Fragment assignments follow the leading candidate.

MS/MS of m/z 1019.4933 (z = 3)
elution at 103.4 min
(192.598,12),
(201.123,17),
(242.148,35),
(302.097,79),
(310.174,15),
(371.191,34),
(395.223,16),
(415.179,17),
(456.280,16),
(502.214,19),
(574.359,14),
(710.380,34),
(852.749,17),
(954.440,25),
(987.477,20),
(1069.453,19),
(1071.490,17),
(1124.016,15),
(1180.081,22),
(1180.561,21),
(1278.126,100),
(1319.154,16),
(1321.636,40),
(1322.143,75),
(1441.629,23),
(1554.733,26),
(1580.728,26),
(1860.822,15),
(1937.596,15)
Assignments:
* 1278.126 = y22^2+
* 302.097 = b3
* 1322.143 = y23^2+ isotope
* 1321.636 = y23^2+
* 710.380 = y6
* 954.440 = y8
* 1180.081 = y20^2+
* 1180.561 = y10-NH3
* 987.477 = y16^2+
* 502.214 = b5
* 415.179 = b4
* 201.123 = int LS
Likeliest peptide: DADLSPVNASIIKENYEKDEDFLSSTR - 90%
Modifications: none
Elemental formula: C131H206N34O50
Calculated monoisotopic mass: 3055.4622 Da
Cleavages seen: 7 of 26
From protein: Multiple PDZ domain protein (MPDZ, O75970)
Species: Homo sapiens
Neutral mass: 3055.458 Da
Order taken from the database: D1-D3, P6-V7, N8-I11, I12-D19, E20-D21, F22-R27

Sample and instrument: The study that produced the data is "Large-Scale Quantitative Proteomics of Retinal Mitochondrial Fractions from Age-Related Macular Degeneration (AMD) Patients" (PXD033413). The sample derives from Homo sapiens. The sample: material: retinal pigment epithelium, organelle-enriched fraction; clinical group: early AMD (Minnesota Grading System stage 2). Proteins were cut into peptides with trypsin. Data acquired on Orbitrap Fusion Lumos.